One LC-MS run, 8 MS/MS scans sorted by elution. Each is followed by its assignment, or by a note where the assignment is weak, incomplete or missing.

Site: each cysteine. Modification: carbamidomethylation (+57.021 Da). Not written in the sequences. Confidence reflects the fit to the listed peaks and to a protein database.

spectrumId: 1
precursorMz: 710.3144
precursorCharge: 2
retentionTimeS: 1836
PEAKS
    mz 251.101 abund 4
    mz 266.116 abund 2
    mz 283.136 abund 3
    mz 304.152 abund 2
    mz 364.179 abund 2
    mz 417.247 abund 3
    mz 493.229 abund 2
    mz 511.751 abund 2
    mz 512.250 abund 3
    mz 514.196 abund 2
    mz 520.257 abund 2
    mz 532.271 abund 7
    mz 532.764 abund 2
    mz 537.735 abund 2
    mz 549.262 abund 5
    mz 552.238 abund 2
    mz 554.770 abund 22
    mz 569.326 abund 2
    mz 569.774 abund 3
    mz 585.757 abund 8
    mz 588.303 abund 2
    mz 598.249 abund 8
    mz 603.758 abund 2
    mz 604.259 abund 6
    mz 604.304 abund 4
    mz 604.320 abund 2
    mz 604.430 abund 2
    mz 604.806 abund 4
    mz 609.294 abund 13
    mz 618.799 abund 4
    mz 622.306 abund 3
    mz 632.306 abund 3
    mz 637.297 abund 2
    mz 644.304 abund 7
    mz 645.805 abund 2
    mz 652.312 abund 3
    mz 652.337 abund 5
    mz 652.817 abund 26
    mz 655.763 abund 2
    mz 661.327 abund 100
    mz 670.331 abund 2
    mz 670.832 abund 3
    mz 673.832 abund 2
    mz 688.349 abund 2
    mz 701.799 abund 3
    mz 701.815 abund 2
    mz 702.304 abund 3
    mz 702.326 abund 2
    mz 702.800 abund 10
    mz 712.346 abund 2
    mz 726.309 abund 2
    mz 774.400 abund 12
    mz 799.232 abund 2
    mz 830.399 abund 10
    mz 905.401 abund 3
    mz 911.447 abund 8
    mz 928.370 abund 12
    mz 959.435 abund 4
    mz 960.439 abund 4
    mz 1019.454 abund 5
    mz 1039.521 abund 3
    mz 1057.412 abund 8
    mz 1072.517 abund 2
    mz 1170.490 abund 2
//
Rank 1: NVS[Phospho]QHLEDLER
Conf.: high, 99%
Peak identities: b3-H3PO4 (283.136), y3 (417.247), y8-NH3^2 (511.751), y8-NH3^2 13C (512.250), y8^2 (520.257), y4 (532.271), y9-H3PO4^2 (554.770), y9^2 (603.758), y10-H3PO4^2 (604.304), y10-H3PO4^2 13C (604.806), y5 (661.327), precursor-NH3^2 (701.799), precursor-NH3^2 13C (702.304), y6 (774.400), b8-H3PO4 (905.401), y7 (911.447), y8 (1039.521)

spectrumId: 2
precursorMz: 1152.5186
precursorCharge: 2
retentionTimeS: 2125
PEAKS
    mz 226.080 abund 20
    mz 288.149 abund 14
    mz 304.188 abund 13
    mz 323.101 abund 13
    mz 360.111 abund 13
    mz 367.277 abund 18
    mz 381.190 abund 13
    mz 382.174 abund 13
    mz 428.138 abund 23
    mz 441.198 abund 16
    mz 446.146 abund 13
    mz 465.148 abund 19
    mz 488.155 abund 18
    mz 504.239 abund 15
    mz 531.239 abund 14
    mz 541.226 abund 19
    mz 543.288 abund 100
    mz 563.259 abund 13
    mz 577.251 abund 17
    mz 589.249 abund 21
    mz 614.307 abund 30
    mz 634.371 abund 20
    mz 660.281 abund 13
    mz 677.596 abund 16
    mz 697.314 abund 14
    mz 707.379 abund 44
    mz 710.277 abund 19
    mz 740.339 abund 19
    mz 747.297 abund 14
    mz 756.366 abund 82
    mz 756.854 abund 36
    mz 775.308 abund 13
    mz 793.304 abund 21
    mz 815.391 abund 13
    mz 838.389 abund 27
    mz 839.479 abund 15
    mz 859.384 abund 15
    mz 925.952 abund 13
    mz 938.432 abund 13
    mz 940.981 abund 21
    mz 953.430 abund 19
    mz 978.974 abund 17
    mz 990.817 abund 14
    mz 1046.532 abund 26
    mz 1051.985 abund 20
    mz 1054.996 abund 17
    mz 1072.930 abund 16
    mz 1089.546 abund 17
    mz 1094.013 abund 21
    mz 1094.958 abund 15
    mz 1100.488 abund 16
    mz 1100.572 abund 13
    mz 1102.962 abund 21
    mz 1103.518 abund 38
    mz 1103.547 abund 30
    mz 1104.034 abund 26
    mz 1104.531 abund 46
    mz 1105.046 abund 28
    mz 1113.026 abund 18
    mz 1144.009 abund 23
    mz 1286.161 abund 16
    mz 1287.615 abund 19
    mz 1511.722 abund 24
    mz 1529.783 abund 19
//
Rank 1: DSSSSLTDPQVSYVKS[Phospho]PAAER
Conf.: fairly high, 90%
Peak identities: b5-H2O (446.146), y5 (543.288), b6 (577.251), b7-H2O (660.281), y13-H3PO4^2 (707.379), y6 (710.277), y13^2 (756.366), b8-H2O (775.308), y7 (838.389), y8-H3PO4 (839.479), b11-NH3 (1100.488), precursor-H3PO4^2 (1103.547), precursor-NH3^2 (1144.009), y13 (1511.722)

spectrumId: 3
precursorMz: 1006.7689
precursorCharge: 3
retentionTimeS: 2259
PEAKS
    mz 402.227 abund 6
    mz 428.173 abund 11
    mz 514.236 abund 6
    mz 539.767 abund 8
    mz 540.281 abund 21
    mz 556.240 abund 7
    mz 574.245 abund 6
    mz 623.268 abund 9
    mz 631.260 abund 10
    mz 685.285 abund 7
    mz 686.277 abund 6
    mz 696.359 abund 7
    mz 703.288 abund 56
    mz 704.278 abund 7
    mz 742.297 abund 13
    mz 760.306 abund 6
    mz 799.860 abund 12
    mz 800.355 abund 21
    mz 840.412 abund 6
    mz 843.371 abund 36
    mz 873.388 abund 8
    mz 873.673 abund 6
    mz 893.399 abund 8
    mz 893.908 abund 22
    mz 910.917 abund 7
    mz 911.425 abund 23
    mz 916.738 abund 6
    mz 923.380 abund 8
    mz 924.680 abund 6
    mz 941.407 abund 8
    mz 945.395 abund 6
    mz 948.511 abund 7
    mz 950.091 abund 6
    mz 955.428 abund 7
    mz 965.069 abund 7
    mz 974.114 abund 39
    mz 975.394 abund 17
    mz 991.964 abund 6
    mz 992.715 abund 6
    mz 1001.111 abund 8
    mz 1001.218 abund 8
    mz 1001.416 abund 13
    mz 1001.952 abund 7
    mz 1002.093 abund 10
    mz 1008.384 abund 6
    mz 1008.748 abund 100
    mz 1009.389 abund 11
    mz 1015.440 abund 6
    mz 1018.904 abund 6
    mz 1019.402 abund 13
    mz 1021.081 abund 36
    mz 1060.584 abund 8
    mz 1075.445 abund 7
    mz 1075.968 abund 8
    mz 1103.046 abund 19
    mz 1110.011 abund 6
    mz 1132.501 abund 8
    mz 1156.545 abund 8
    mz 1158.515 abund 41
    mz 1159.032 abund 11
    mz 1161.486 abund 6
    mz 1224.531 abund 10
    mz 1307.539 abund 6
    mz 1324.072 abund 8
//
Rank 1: TSADAQEPAS[Phospho]PVVSPQQS[Phospho]PPTSPHTWR
Conf.: low, 60%
Competing matches: TSADAQEPASPVVS[Phospho]PQQS[Phospho]PPTSPHTWR (very low, 10%); TSADAQEPAS[Phospho]PVVSPQQSPPTS[Phospho]PHTWR (very low, 10%)
The peaks do not settle the modification site.
Peak identities for the leading candidate: b5-H2O (428.173), y9^2 (539.767), b6-H2O (556.240), b6 (574.245), y10^2 (623.268), b7-H2O (685.285), y5 (696.359), b7 (703.288), y13^2 (799.860), b8 (800.355), y14^2 (843.371), precursor-H3PO4^3 (974.114), precursor-NH3^3 (1001.111), y20^2 (1158.515)

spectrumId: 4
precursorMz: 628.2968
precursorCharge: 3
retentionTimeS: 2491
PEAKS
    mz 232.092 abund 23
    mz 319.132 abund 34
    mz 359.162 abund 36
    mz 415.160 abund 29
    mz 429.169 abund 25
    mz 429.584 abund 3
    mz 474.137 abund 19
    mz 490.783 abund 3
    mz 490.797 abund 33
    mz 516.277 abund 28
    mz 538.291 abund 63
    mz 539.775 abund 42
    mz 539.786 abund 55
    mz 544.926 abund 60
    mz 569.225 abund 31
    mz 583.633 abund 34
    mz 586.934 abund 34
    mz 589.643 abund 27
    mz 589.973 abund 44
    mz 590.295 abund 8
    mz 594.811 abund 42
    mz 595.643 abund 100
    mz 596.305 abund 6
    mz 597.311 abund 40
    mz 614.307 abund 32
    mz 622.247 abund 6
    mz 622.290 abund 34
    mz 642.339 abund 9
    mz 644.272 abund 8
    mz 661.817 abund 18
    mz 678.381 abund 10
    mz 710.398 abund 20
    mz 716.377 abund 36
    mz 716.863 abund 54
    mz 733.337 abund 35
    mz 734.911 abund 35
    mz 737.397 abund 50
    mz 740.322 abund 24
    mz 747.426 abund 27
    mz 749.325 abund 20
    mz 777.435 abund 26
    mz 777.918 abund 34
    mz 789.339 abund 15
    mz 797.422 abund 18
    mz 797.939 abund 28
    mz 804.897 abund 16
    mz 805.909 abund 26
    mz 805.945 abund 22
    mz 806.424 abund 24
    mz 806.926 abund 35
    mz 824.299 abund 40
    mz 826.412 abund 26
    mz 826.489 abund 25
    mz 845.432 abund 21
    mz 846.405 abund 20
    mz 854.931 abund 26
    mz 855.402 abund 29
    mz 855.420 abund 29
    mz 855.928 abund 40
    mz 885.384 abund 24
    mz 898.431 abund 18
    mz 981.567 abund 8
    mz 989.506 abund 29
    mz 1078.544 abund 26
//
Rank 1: SSGSNQPFPIKPLS[Phospho]ESK
Conf.: low, 60%
Competing matches: SSGSNQPFPIKPLSES[Phospho]K (very low, 30%)
The peaks do not settle the modification site.
Peak identities for the leading candidate: b3 (232.092), b5-H2O (415.160), y9-H3PO4^2 (490.797), y9^2 (539.786), precursor-H3PO4^3 (595.643), precursor-H2O^3 (622.290), y6-H3PO4 (642.339), int. PIKPLS[Phospho] (716.377), y12-H2O^2 (716.863), y6 (740.322), y14-H3PO4^2 (777.435), y15-H3PO4^2 (805.945), y14^2 (826.412), y15-NH3^2 (846.405), y15^2 (854.931), b9-NH3 (885.384), y16^2 (898.431), y9 (1078.544)

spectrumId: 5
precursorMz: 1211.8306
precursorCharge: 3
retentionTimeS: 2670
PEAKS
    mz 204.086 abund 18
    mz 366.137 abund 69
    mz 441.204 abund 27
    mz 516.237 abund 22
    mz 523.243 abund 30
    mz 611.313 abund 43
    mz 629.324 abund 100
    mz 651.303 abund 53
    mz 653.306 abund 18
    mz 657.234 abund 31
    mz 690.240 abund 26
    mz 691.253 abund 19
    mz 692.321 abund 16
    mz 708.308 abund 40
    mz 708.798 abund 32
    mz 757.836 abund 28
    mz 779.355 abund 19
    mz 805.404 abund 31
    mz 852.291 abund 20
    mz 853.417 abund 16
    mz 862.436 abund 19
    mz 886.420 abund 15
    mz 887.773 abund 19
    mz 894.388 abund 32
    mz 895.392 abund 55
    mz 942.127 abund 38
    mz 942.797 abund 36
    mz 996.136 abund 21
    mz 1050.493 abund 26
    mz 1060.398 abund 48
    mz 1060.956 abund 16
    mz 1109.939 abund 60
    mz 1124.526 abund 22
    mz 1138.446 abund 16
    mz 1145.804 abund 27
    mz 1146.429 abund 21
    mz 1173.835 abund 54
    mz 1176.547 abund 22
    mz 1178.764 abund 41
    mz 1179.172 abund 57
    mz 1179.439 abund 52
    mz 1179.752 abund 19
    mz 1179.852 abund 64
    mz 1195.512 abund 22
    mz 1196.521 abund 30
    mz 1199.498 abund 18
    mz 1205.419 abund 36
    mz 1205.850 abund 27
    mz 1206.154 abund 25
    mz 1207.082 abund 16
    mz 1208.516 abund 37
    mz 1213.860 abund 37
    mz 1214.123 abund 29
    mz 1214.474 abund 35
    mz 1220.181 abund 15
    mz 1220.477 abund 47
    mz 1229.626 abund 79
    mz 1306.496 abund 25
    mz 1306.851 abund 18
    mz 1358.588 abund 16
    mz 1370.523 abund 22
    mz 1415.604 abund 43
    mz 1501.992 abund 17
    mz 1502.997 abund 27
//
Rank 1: KATEDFLGSSSGYSSEDDY[Phospho]VGYSDVDQQSSSSR
Conf.: low, 55%
Competing matches: KATEDFLGSSSGY[Phospho]SSEDDYVGYSDVDQQSSSSR (very low, 20%)
The peaks do not settle the modification site.
Peak identities for the leading candidate: y5 (523.243), y6 (651.303), b6 (692.321), y13^2 (708.308), y14^2 (757.836), y7 (779.355), b7 (805.404), b8 (862.436), y8 (894.388), b19^2 (1060.398), b20^2 (1109.939), b21^2 (1138.446), precursor-H3PO4^3 (1179.172), y11 (1195.512), y11 13C (1196.521), precursor-NH3^3 (1206.154), y12 (1358.588), b25^2 (1370.523), y13 (1415.604)

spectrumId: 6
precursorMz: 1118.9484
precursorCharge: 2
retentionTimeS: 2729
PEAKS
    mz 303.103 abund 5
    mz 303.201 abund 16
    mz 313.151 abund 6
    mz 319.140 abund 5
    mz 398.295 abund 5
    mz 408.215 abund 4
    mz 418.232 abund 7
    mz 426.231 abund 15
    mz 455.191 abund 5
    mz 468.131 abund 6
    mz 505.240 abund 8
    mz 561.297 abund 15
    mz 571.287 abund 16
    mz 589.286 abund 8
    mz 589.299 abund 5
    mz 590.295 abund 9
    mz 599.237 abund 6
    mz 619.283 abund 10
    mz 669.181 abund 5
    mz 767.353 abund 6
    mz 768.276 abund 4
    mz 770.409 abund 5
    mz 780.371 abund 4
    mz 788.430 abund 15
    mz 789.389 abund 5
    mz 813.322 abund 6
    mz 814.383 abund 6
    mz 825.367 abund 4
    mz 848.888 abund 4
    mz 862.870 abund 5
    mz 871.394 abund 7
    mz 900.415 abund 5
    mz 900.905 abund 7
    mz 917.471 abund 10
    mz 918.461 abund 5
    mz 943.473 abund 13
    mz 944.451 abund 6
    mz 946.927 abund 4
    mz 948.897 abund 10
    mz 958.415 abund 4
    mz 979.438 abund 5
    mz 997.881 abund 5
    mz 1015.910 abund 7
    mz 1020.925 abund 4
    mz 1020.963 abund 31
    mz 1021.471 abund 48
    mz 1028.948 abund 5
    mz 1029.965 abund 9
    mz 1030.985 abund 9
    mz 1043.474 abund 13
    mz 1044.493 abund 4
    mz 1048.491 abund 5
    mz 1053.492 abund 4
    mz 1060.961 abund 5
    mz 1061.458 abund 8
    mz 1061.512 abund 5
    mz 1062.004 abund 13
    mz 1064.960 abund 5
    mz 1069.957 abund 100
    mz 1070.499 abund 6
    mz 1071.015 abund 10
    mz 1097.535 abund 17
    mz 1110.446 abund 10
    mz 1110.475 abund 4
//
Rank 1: LEGDS[Phospho]DVDS[Phospho]ELEDRVDGVK
Conf.: fairly high, 90%
Peak identities: y3 (303.201), y4 (418.232), b6-H3PO4 (599.237), y7-H2O (770.409), y7 (788.430), b8-H3PO4 (813.322), y15-H3PO4^2 (862.870), y8 (917.471), y17-H3PO4^2 (948.897), y17^2 (997.881), precursor-H3PO4^2 (1069.957), precursor-NH3^2 (1110.446)

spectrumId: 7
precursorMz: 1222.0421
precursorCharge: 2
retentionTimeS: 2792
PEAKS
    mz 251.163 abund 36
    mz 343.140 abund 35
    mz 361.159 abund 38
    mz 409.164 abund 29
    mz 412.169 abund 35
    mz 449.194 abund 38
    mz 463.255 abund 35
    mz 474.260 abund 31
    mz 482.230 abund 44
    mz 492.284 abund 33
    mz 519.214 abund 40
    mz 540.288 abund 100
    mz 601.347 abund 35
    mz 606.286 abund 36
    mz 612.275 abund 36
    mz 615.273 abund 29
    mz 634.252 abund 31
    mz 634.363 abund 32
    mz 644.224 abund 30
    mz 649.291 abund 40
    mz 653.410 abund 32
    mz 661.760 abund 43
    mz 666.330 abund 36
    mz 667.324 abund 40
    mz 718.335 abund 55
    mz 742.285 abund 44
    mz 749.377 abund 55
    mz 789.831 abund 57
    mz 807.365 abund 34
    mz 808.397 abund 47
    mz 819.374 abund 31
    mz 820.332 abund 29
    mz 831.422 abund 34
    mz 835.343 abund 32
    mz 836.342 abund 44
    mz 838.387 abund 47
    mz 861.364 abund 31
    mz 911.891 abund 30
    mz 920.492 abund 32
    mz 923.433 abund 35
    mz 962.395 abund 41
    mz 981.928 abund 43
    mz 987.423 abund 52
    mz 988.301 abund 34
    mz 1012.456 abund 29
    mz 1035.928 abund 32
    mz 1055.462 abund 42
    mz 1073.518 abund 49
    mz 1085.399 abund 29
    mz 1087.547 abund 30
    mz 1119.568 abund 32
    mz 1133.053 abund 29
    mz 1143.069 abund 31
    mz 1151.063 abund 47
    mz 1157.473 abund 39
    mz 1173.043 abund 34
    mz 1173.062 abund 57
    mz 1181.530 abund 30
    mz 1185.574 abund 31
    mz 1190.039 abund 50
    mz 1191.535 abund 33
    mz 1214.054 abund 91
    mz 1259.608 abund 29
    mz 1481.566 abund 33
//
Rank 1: VTGVYELSLCHVADAGS[Phospho]PGM[Oxidation]QR
Conf.: fairly high, 90%
Peak identities: y5-CH4SO (540.288), y12-H3PO4^2 (612.275), b15^2 (808.397), b8-H2O (831.422), y8-CH4SO (835.343), y17^2 (962.395), y10-H3PO4 (987.423), y10 (1085.399), precursor-H3PO4^2 (1173.062), precursor-CH4SO^2 (1190.039), b11 (1259.608), y13 (1481.566)

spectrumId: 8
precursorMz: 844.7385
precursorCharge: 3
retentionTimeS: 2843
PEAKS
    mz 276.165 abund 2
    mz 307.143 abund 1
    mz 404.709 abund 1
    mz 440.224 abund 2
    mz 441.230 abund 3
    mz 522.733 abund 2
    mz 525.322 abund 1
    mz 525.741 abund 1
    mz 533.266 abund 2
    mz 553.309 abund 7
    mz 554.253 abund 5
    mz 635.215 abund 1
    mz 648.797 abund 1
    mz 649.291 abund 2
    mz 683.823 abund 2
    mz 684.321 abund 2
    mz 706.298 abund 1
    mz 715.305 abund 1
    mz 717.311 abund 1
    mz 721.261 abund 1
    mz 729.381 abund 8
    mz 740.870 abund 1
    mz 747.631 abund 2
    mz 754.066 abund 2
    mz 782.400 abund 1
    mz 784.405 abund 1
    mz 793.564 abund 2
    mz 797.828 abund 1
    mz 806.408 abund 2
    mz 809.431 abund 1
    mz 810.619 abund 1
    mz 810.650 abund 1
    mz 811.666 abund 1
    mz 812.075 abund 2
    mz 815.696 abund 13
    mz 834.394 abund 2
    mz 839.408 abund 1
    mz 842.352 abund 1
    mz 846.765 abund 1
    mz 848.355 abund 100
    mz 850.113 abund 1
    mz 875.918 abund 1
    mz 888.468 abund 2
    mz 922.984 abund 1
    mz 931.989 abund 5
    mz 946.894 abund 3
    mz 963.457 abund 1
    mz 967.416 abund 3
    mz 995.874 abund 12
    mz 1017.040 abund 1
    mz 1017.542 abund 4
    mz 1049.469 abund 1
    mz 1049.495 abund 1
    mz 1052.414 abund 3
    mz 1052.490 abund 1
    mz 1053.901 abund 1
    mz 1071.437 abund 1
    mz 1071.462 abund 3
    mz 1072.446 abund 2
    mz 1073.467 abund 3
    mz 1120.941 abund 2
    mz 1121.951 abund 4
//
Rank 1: S[Phospho]SSGTGLSSPPLATQTVVPLQHCK
Conf.: very low, 35%
Competing matches: SS[Phospho]SGTGLSSPPLATQTVVPLQHCK (very low, 20%); SSS[Phospho]GTGLSSPPLATQTVVPLQHCK (very low, 20%); SSSGT[Phospho]GLSSPPLATQTVVPLQHCK (very low, 10%)
The peaks do not settle the modification site.
Peak identities for the leading candidate: y2 (307.143), y7^2 (441.230), y6 (782.400), precursor-H3PO4^3 (812.075), y16^2 (888.468), y17-H2O^2 (922.984), y17^2 (931.989), y19^2 (1017.040)

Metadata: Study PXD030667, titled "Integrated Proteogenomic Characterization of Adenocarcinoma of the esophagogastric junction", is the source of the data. The sample is from Homo sapiens. Digestion enzyme: trypsin. The data come from autoflex.